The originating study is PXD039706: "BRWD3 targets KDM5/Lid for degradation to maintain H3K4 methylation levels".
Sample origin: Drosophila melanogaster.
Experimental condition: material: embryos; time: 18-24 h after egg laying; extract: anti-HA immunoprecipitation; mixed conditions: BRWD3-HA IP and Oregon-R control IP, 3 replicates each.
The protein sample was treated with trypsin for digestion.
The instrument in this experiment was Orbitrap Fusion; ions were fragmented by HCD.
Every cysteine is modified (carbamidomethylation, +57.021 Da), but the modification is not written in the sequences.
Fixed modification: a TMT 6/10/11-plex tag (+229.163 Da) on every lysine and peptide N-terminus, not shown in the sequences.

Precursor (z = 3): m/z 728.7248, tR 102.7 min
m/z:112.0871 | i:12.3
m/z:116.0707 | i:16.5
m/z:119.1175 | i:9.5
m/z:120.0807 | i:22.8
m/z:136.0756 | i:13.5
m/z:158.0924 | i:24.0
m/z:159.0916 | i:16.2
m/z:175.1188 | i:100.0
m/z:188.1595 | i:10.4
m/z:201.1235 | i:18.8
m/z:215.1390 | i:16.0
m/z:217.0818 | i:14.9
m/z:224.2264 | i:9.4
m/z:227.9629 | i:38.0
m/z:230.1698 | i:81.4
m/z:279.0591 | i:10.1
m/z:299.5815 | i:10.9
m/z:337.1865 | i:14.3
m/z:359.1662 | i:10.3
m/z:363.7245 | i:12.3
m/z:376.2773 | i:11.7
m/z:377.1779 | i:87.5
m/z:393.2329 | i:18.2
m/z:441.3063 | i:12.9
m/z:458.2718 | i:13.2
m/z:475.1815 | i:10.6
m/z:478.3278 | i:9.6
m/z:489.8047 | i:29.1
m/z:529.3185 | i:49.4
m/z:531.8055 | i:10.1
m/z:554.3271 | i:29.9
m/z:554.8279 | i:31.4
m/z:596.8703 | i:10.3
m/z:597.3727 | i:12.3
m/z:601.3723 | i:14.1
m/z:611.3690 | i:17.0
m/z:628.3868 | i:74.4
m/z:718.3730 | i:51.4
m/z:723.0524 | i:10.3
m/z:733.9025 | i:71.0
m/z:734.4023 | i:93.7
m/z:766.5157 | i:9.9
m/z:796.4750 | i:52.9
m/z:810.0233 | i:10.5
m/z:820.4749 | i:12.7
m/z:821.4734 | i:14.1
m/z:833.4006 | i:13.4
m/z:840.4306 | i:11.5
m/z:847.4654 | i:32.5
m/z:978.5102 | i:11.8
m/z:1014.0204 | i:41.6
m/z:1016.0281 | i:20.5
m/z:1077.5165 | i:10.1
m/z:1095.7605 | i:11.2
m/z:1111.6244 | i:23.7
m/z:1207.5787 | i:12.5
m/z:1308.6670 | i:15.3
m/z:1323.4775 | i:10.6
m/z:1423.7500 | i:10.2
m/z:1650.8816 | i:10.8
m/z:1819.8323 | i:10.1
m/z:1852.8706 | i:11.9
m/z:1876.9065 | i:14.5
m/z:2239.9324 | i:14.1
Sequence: YLKDEIMDIIDSDR
Est. probability: 99%
Close rivals: none
Modified residues: only the fixed ones
Formula: C90[13C]8H160N20[15N]2O31S
Calculated mass: 2183.1550 Da
Bond coverage: 7 of 13
Neutral mass: 2183.153 Da
Order not fixed by the main ion series: L2-D4, I6-M7, I9-D11, S12-D13
Peak identities:
m/z:112.0871 | i:12.3 | ann:immonium R-NH3
m/z:116.0707 | i:16.5 | ann:unknown
m/z:119.1175 | i:9.5 | ann:unknown
m/z:120.0807 | i:22.8 | ann:unknown
m/z:136.0756 | i:13.5 | ann:immonium Y
m/z:158.0924 | i:24.0 | ann:y1-NH3+
m/z:159.0916 | i:16.2 | ann:unknown
m/z:175.1188 | i:100.0 | ann:y1+
m/z:188.1595 | i:10.4 | ann:unknown
m/z:201.1235 | i:18.8 | ann:unknown
m/z:215.1390 | i:16.0 | ann:unknown
m/z:217.0818 | i:14.9 | ann:unknown
m/z:224.2264 | i:9.4 | ann:unknown
m/z:227.9629 | i:38.0 | ann:unknown
m/z:230.1698 | i:81.4 | ann:cleaved tag
m/z:279.0591 | i:10.1 | ann:unknown
m/z:299.5815 | i:10.9 | ann:unknown
m/z:337.1865 | i:14.3 | ann:unknown
m/z:359.1662 | i:10.3 | ann:y3-H2O+
m/z:363.7245 | i:12.3 | ann:unknown
m/z:376.2773 | i:11.7 | ann:unknown
m/z:377.1779 | i:87.5 | ann:y3+
m/z:393.2329 | i:18.2 | ann:b1+
m/z:441.3063 | i:12.9 | ann:unknown
m/z:458.2718 | i:13.2 | ann:unknown
m/z:475.1815 | i:10.6 | ann:y4-NH3+
m/z:478.3278 | i:9.6 | ann:a2+
m/z:489.8047 | i:29.1 | ann:b4++
m/z:529.3185 | i:49.4 | ann:unknown
m/z:531.8055 | i:10.1 | ann:unknown
m/z:554.3271 | i:29.9 | ann:b5++
m/z:554.8279 | i:31.4 | ann:b5++ iso1
m/z:596.8703 | i:10.3 | ann:unknown
m/z:597.3727 | i:12.3 | ann:unknown
m/z:601.3723 | i:14.1 | ann:unknown
m/z:611.3690 | i:17.0 | ann:unknown
m/z:628.3868 | i:74.4 | ann:unknown
m/z:718.3730 | i:51.4 | ann:y6+
m/z:723.0524 | i:10.3 | ann:precursor-NH3+++
m/z:733.9025 | i:71.0 | ann:b8++
m/z:734.4023 | i:93.7 | ann:b8++ iso1
m/z:766.5157 | i:9.9 | ann:unknown
m/z:796.4750 | i:52.9 | ann:unknown
m/z:810.0233 | i:10.5 | ann:unknown
m/z:820.4749 | i:12.7 | ann:unknown
m/z:821.4734 | i:14.1 | ann:unknown
m/z:833.4006 | i:13.4 | ann:y7+
m/z:840.4306 | i:11.5 | ann:unknown
m/z:847.4654 | i:32.5 | ann:unknown
m/z:978.5102 | i:11.8 | ann:unknown
m/z:1014.0204 | i:41.6 | ann:unknown
m/z:1016.0281 | i:20.5 | ann:unknown
m/z:1077.5165 | i:10.1 | ann:y9+
m/z:1095.7605 | i:11.2 | ann:unknown
m/z:1111.6244 | i:23.7 | ann:unknown
m/z:1207.5787 | i:12.5 | ann:unknown
m/z:1308.6670 | i:15.3 | ann:unknown
m/z:1323.4775 | i:10.6 | ann:unknown
m/z:1423.7500 | i:10.2 | ann:unknown
m/z:1650.8816 | i:10.8 | ann:unknown
m/z:1819.8323 | i:10.1 | ann:unknown
m/z:1852.8706 | i:11.9 | ann:unknown
m/z:1876.9065 | i:14.5 | ann:unknown
m/z:2239.9324 | i:14.1 | ann:unknown